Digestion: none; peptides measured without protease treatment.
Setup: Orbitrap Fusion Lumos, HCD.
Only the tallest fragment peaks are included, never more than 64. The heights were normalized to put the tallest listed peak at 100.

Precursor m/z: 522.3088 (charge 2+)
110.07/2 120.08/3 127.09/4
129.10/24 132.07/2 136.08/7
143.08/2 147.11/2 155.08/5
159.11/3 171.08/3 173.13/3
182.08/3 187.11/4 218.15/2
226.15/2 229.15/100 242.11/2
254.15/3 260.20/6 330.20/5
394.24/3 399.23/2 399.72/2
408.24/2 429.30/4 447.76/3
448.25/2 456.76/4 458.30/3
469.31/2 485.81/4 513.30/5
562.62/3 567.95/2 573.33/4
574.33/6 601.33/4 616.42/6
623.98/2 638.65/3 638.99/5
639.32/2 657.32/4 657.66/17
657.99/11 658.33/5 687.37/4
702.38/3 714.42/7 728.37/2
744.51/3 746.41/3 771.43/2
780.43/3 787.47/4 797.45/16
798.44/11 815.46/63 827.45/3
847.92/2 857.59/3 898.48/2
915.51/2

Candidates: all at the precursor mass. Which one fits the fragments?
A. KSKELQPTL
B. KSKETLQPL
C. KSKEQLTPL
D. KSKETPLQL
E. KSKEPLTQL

Best fit: C
For the b and y ions, the match counts are 4 for A, 6 for B, 8 for C, 3 for D and 2 for E.

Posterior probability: 0.99
Peaks accounted for:
- y2, 229.15
- b7, 815.46
- b7-H2O, 797.45
- b7-NH3, 798.44
- b6, 714.42
- y3, 330.20
- precursor-H2O^2+, 513.30
- b5, 601.33
- b8^2+, 456.76
- a7, 787.47
- b8-H2O^2+, 447.76
- b7^2+, 408.24
- y8-NH3, 898.48
- b7-NH3^2+, 399.72
- b8-NH3^2+, 448.25
- y8, 915.51
- b7-H2O^2+, 399.23